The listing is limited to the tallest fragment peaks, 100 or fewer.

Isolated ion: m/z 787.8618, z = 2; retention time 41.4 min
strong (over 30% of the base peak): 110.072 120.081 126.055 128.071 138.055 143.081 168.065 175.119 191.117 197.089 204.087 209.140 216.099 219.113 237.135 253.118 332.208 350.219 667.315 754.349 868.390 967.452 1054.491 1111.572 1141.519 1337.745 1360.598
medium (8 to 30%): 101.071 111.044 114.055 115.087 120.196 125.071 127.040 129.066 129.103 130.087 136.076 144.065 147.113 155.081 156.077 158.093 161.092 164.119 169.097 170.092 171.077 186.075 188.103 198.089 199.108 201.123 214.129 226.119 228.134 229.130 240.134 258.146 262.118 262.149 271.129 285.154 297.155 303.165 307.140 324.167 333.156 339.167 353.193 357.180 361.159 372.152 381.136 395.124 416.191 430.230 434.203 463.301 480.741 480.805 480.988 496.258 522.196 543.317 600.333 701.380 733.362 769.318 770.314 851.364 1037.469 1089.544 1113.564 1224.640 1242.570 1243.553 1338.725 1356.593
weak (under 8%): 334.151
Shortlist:
- AFNTSSVNSGNSFSR	high, 99%
Elemental formula: C65H99N21O25
Calculated mass: 1573.7121 Da
Precursor error: -1.9 ppm
Explained intensity: 28%
Backbone bonds with an ion: 10 of 14
Organism: Drosophila melanogaster
Measured neutral mass: 1573.709 Da
Stretches of unproven order: A1-F2, G10-F13
Marked peaks: y(10) at 1054.491, y(8) at 868.390, y(11) at 1141.519, imm F at 120.081, a(2) at 191.117, b(2) at 219.113, y(1) at 175.119, y(7) at 754.349, y(6) at 667.315, y(9) at 967.452, y(12) at 1242.570, y(8)-NH3 at 851.364, y(2) at 262.149, b(3) at 333.156, b(4)-H2O at 416.191, b(4) at 434.203, y(1)-NH3 at 158.093, y(10)-NH3 at 1037.469

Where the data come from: Organism of origin: Drosophila melanogaster. The protease here was trypsin. Spectra were acquired by HCD fragmentation; the instrument was Q Exactive.